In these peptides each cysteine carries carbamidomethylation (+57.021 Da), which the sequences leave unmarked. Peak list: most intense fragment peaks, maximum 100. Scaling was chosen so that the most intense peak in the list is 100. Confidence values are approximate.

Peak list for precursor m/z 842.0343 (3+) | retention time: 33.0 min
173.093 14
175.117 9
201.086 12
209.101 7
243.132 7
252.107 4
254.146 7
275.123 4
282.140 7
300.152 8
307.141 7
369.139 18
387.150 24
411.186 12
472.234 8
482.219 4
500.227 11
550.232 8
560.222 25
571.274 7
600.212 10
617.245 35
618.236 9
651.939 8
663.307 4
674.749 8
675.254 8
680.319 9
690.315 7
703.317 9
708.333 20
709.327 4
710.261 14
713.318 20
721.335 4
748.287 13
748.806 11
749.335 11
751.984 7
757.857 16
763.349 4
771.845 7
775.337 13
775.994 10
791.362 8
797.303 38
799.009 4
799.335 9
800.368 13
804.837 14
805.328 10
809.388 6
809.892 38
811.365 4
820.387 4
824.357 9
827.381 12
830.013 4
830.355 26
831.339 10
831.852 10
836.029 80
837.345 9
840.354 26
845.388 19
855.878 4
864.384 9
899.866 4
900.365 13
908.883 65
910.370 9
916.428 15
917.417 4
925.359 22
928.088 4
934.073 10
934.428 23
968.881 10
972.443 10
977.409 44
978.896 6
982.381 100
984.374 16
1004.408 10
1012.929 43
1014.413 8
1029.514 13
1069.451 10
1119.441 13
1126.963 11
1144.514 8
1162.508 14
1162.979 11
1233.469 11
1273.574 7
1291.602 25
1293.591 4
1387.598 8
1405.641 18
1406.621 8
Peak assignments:
175.117: y1
550.232: y5
710.261: y6
797.303: y7
925.359: y8
982.381: y9
1119.441: y10
560.222: y10^2
1233.469: y11
617.245: y11^2
674.749: y12^2
748.287: y13^2
804.837: y14^2
840.354: y15^2
908.883: y16^2
977.409: y17^2
1012.929: y18^2
1162.508: y21^2
775.337: y21^3
201.086: b2
387.150: b4
500.227: b5
571.274: b6
708.333: b7
845.388: b8
916.428: b9
1029.514: b10
1291.602: b12
1405.641: b13
703.317: b13^2
771.845: b14^2
800.368: b15^2
864.384: b16^2
831.339: y15-H2O^2
831.852: y15-NH3^2
899.866: y16-H2O^2
900.365: y16-NH3^2
968.881: y17-NH3^2
1004.408: y18-NH3^2
369.139: b4-H2O
482.219: b5-H2O
690.315: b7-H2O
827.381: b8-H2O
1273.574: b12-H2O
763.349: b14-NH3^2
791.362: b15-H2O^2
855.878: b16-NH3^2
173.093: a2
836.029: prec-H2O^3
209.101: internal AH
252.107: internal NH
275.123: internal HH
300.152: internal ADI
675.254: y12^2+i
Rank 1: EAADIAHHALFDNHGQSCCAGSR
Confidence: confident
PTMs: only the fixed ones
Elemental formula: C102H154N36O36S2
Calculated mass: 2523.0768 Da
Mass error: +1.7 ppm
Cleavages seen: 17 of 22
Protein match: Aldehyde dehydrogenase domain-containing protein (A0A7M7QWC3)
Protein positions: 275-297
Species: Nasonia vitripennis
Neutral mass: 2523.081 Da

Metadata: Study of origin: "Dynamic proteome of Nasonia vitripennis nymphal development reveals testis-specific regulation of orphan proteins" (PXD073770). In terms of species, the sample is from Nasonia vitripennis. Proteins were proteolysed with trypsin. For these measurements the instrument was Q Exactive HF.